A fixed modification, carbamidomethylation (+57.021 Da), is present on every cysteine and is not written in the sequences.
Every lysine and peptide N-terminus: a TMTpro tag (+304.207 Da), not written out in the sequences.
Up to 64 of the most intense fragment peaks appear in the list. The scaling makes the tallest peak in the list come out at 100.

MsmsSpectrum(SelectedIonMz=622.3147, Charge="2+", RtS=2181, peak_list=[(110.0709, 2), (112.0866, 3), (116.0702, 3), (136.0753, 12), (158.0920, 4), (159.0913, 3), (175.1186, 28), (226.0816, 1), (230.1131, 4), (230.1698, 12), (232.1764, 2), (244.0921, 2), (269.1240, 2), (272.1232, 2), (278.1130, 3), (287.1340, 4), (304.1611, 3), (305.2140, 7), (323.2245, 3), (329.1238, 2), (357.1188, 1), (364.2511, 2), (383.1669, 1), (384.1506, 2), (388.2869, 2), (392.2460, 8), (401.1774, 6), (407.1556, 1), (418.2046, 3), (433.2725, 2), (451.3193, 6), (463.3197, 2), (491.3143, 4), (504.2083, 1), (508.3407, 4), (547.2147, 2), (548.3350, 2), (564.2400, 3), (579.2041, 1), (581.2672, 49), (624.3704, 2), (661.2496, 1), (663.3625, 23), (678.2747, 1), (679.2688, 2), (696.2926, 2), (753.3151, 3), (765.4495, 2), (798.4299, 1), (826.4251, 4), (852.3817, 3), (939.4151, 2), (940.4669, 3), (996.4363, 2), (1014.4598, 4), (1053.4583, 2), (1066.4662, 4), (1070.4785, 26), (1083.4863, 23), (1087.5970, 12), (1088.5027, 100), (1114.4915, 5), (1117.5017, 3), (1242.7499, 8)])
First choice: SVGDYNER
How sure: firm, 99%
Also possible: nothing close
Modified residues: only the fixed ones
Calculated monoisotopic mass: 1242.6165 Da
Explained intensity: 41%
Backbone bonds with an ion: 7 of 7
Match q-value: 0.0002
Taxon: Mus musculus
Assigned peaks: [(112.0866, "imm R-NH3"), (136.0753, "imm Y"), (158.0920, "y1-NH3"), (175.1186, "y1"), (272.1232, "VGD internal"), (287.1340, "y2-NH3"), (304.1611, "y2"), (305.2140, "intact tag"), (364.2511, "a1"), (392.2460, "b1"), (401.1774, "y3-NH3"), (407.1556, "YNE internal"), (418.2046, "y3"), (463.3197, "a2"), (491.3143, "b2"), (548.3350, "b3"), (564.2400, "y4-NH3"), (581.2672, "y4"), (663.3625, "b4"), (679.2688, "y5-NH3"), (696.2926, "y5"), (753.3151, "y6"), (798.4299, "a5"), (826.4251, "b5"), (852.3817, "y7"), (940.4669, "b6")]

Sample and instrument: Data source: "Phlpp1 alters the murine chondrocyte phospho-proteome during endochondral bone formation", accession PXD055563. Sample source (organism): Mus musculus. Recorded for this sample: material: chondrocytes; extract: total protein (unenriched); fraction: 02. Digestion enzyme: trypsin. Acquired on Orbitrap Fusion Lumos.